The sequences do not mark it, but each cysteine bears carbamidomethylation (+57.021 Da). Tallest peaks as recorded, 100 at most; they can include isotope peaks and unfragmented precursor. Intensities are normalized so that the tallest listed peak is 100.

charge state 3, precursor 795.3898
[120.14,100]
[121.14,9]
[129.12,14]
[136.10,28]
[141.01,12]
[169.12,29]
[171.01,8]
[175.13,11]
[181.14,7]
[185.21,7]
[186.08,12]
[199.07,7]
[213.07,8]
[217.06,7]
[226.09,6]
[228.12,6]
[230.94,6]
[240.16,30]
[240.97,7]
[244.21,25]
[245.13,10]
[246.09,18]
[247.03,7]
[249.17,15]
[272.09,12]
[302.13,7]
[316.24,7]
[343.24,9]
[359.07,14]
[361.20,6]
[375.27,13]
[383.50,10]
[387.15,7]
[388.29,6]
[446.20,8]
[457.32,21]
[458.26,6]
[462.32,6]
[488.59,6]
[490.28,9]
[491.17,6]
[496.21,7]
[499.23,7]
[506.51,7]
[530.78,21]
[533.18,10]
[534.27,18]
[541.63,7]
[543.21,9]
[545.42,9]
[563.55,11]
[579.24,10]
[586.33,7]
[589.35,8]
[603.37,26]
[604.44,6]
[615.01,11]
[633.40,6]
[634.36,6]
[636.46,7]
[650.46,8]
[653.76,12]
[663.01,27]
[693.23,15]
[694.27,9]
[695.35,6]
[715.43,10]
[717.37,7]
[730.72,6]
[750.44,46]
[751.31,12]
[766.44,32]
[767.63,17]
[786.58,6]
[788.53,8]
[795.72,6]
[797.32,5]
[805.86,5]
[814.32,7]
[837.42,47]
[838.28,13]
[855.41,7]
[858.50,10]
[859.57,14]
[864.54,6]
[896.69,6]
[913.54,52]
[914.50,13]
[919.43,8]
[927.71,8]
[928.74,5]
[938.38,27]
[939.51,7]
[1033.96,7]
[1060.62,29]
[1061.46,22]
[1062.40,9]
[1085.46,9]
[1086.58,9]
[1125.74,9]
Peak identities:
175.13 y1 +R
246.09 y2 +A
375.27 y3 +E
446.20 y4 +A
533.18 y5 +S
693.23 y6 +C
750.44 y7 +G
837.42 y8 +S
938.38 y9 +T
1085.46 y10 +F
543.21 y10++
663.01 y13++ +PAA
490.28 b5
603.37 b6 +L
766.44 b7 +Y
913.54 b8 +F
457.32 b8++
1060.62 b9 +F
530.78 b9++
615.01 b11++ +PA
650.46 b12++ +A
228.12 y2-H2O
462.32 a5
579.24 y11++ or b10++
120.14 imm(F)
136.10 imm(Y)
604.44 b6 M+1
694.27 y6 M+1
751.31 y7 M+1
767.63 b7 M+1
838.28 y8 M+1
914.50 b8 M+1
939.51 y9 M+1
1061.46 b9 M+1
Peptide call: HGPVVLYFFPAAFTSGCSAEAR (99%)
Elemental formula: C110H158N28O30S; Calculated monoisotopic mass: 2383.1419 Da; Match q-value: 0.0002; Residues whose order the peaks leave open: H1-V5, P10-A11

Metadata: The study covers Rhizobium sp. Leaf68 and Sphingomonas sp. Leaf257. Proteins were proteolysed with trypsin. Instrument = Orbitrap Fusion; fragmentation = HCD. Fragment m/z values are accurate only to about 0.5.